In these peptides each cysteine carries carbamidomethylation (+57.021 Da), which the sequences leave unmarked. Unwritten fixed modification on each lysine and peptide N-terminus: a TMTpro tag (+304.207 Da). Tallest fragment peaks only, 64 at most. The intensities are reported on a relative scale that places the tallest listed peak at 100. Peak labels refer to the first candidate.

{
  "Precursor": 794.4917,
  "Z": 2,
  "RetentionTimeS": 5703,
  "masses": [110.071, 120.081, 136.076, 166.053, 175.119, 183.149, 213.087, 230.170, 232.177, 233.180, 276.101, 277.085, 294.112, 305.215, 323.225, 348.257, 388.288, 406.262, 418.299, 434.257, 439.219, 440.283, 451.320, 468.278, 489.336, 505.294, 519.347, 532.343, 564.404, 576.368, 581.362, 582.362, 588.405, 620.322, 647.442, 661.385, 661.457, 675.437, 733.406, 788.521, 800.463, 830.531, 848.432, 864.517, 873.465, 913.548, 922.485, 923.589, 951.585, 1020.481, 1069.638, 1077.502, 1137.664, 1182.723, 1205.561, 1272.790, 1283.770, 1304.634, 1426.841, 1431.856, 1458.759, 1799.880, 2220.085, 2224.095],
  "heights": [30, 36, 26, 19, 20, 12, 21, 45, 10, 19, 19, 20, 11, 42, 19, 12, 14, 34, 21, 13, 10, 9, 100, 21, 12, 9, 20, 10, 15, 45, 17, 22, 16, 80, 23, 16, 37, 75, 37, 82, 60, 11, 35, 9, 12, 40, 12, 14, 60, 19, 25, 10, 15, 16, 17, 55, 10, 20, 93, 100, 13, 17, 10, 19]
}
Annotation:
- y_1 +K, 451.32
- y_3 +YW, 800.46
- y_4 +L, 913.55
- y_6 +GV, 1069.64
- y_7 +L, 1182.72
- b_1 +T, 406.26
- b_2 +L, 519.35
- b_3 +G, 576.37
- b_4 +V, 675.44
- b_5 +L, 788.52
- b_6 +Y, 951.59
- b_7 +W, 1137.66
- a_4, 647.44
- a_6, 923.59
- imm(Y), 136.08
- whole tag, 305.22
Candidate: TLGVLYWK
Confidence in the match: very high
Runners-up: none
Elemental formula: C65[13C]14H124N12[15N]4O17; Precursor error: +0.4 ppm; Matched intensity: 38%; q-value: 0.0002; Organism: Rattus norvegicus; Measured neutral mass: 1586.969 Da; Order taken from the database: none

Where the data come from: Material from Rattus norvegicus was analysed. Protease for the digest: trypsin. Mass spectrometer: Q Exactive HF.